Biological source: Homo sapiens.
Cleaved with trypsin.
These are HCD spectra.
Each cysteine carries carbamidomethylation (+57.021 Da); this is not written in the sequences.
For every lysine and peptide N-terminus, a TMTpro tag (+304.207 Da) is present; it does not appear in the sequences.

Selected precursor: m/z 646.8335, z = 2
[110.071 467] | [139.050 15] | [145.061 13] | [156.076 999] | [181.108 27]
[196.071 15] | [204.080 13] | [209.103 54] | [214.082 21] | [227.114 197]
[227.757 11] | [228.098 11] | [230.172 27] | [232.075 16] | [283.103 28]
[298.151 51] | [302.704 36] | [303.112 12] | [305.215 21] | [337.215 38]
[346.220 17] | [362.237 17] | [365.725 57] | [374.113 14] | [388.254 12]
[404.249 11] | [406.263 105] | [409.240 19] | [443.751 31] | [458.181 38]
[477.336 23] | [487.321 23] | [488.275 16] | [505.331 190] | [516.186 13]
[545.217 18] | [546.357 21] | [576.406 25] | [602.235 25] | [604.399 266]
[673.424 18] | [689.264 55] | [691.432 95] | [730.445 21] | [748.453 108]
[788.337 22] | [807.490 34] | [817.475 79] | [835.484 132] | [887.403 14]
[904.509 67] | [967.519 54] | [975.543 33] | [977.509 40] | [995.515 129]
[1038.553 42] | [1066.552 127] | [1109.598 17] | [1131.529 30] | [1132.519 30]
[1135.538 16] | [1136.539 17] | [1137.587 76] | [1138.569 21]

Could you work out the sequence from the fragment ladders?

Converting the precursor at m/z 646.8335 (2+) to neutral mass gives 1291.652 Da.

Reading the y ions from the C-terminus, with water plus a proton (19.018) as the start:
y1 156.076: +137.058 = H
y2 227.114: +71.038 = A
y3 298.151: +71.037 = A
y4 458.181: +160.030 = C(+57.02)
y5 545.217: +87.036 = S
y6 602.235: +57.018 = G
y7 689.264: +87.029 = S
y8 788.337: +99.073 = V
y9 887.403: +99.066 = V
Remainder from the last y ion to MH+: 405.26 = T with the terminal +304.21

The b series goes from the N-terminus, and its starting value is a proton (1.007):
b1 406.263: +405.256 = T with the terminal +304.21
b2 505.331: +99.068 = V
b3 604.399: +99.068 = V
b4 691.432: +87.033 = S
b5 748.453: +57.021 = G
b6 835.484: +87.031 = S
b7 995.515: +160.031 = C(+57.02)
b8 1066.552: +71.037 = A
b9 1137.587: +71.035 = A
How far from the last b ion to MH+ minus water? 137.06 = H

Match = TVVSGSCAAH, mass (calc.) = 1291.652 Da.

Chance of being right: 0.99
Peaks accounted for:
156.076  y1
110.071  imm H
604.399  b3
227.114  y2
505.331  b2
835.484  b6
995.515  b7
1066.552  b8
748.453  b5
406.263  b1
691.432  b4
817.475  b6-H2O
1137.587  b9
689.264  y7
967.519  a7
209.103  y2-H2O
298.151  y3
1038.553  a8
977.509  b7-H2O
458.181  y4
807.490  a6
602.235  y6
576.406  a3
487.321  b2-H2O
477.336  a2
788.337  y8
305.215  tag ion
730.445  b5-H2O
673.424  b4-H2O
545.217  y5
1109.598  a9
232.075  int CA
887.403  y9
204.080  int CA-CO
145.061  int SG
303.112  int CAA